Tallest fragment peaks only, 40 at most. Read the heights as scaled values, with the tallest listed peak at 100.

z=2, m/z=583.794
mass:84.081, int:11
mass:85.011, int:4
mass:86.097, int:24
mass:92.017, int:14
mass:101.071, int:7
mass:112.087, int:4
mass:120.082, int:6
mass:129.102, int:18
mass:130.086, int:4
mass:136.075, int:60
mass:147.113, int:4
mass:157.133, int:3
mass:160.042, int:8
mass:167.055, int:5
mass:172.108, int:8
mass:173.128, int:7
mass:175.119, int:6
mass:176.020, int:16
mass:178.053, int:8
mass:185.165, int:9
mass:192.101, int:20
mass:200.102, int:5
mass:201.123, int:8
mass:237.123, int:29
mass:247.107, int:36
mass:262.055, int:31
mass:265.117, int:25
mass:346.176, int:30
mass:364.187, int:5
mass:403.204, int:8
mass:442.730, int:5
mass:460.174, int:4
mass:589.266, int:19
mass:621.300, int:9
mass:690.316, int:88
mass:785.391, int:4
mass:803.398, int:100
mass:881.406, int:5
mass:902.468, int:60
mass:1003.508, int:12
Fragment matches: 175.119 [y1 +R] | 403.204 [y3 +NN] | 589.266 [y4 +E[+57.0215]] | 690.316 [y5 +T] | 803.398 [y6 +L] | 902.468 [y7 +V] | 1003.508 [y8 +T] | 265.117 [b2 +YT] | 364.187 [b3 +V] | 785.391 [y6-H2O] | 442.730 [y7-H2O^2] | 247.107 [b2-H2O] | 346.176 [b3-H2O] | 237.123 [a2] | 173.128 [TV-CO internal] | 201.123 [TV internal] | 86.097 [imm. L/I] | 112.087 [imm. R-NH3] | 136.075 [imm. Y]
Top hit: YTVLTE[+57.0215]NNR [highly likely]
PTMs: carbamidomethylation on E6
Calculated monoisotopic mass: 1165.5728 Da
Explained intensity: 73%
Backbone bonds with an ion: 7 of 8
Taxon: Flavobacterium johnsoniae
Precursor neutral mass: 1165.573 Da
Order taken from the database: none

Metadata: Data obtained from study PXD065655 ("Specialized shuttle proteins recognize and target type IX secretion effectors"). The sample was sourced from Flavobacterium johnsoniae. Sample conditions: strain: CJ1827 (streptomycin-resistant derivative of ATCC 17061); material: cell lysate; medium: Casitone Yeast Extract (CYE); extract: anti-GFP co-immunoprecipitation after DSSO cross-linking. Digestion was done with trypsin. The instrument in this experiment was Q Exactive Plus. Fragments with a clear isotope pattern were recalculated as singly charged ions.